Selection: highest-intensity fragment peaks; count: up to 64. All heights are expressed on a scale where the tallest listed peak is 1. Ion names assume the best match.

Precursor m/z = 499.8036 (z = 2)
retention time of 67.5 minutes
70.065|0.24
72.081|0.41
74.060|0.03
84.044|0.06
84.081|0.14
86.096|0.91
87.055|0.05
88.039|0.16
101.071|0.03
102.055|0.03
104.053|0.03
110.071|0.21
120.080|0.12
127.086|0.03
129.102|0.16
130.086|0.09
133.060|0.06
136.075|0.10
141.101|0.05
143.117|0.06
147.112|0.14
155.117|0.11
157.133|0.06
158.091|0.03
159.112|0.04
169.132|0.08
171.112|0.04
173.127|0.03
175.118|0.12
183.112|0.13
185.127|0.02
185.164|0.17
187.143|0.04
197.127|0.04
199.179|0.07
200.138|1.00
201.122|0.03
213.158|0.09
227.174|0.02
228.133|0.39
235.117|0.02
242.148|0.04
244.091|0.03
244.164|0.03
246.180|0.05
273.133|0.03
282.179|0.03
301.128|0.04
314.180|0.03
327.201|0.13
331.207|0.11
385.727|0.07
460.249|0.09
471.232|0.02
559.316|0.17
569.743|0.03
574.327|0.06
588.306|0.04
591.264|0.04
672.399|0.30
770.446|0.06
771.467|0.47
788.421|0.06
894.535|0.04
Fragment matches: 72.081 (immonium V), 84.044 (immonium E-H2O), 86.096 (immonium L/I), 87.055 (a1+), 102.055 (immonium E), 158.091 (y1-NH3+), 175.118 (y1+), 185.164 (internal IV-CO), 200.138 (a2+), 213.158 (internal IV), 228.133 (b2+), 314.180 (y3-NH3+), 327.201 (b3+), 331.207 (y3+), 460.249 (y4+), 559.316 (y5+), 672.399 (y6+), 771.467 (y7+)
Possible peptides:
- NIVLVEGVR 0.99
Modifications: none
Molecular formula: C44H79N13O13
Matched intensity: 60%
Bond coverage: 6 of 8
From protein: Trifunctional enzyme subunit beta, mitochondrial (HADHB, A0A671VLM2)
Protein positions: 52-60
Taxon: Sparus aurata

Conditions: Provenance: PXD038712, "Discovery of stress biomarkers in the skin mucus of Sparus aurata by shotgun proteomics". The sample was prepared from Sparus aurata. Conditions of this sample: material: skin mucus; treatment: hypoxia. Cleaved with trypsin. Acquisition was done on Q Exactive.